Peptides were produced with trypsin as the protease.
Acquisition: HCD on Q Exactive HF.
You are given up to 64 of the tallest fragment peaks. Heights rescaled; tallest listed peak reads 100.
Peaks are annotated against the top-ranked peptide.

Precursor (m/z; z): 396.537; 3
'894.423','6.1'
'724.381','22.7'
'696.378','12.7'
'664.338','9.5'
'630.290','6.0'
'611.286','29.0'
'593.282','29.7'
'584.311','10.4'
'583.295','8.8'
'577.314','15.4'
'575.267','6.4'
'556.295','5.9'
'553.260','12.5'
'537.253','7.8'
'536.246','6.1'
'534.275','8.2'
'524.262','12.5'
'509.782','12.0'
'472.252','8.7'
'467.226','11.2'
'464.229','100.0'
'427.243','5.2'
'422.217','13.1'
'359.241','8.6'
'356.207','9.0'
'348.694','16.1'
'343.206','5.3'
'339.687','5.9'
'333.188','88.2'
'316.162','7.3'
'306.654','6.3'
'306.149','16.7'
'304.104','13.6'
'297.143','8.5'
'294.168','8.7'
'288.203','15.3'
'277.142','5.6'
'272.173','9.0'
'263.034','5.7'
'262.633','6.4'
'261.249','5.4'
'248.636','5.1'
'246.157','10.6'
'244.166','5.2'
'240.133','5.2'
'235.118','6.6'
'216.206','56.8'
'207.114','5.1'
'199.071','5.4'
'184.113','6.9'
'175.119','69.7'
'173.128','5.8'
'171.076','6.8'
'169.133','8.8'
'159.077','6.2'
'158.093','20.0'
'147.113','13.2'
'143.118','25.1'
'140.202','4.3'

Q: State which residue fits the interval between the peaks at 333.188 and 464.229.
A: The match is methionine (M): gap 131.041, residue mass 131.040.

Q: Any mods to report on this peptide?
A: No reportable modification.

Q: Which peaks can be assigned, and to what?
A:
| m/z | ion |
|---|---|
| 175.119 | y1+ +R |
| 246.157 | y2+ +A |
| 333.188 | y3+ +S |
| 464.229 | y4+ +M |
| 577.314 | y5+ +L |
| 664.338 | y6+ +S |
| 294.168 | b2+ +HR |
| 524.262 | b4+ +TE |
| 262.633 | b4++ |
| 611.286 | b5+ +S |
| 306.149 | b5++ |
| 724.381 | b6+ +L |
| 158.093 | y1-NH3+ |
| 316.162 | y3-NH3+ |
| 277.142 | b2-NH3+ |
| 593.282 | b5-H2O+ |
| 297.143 | b5-H2O++ |
| 583.295 | a5+ |
| 696.378 | a6+ |
| 159.077 | SA internal |

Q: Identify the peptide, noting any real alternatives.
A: HRTESLMSAR
Est. probability: 99%

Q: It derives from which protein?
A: Laminin subunit beta-2 (LAMB2, E1BDK6), residues 1370 to 1379.

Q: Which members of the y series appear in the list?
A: y1, y2, y3, y4, y5 and y6.

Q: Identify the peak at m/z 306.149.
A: The ion b5++ accounts for m/z 306.149: the first 5 residues (HRTES), charge 2+.

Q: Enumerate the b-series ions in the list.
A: b2, b4, b5 and b6.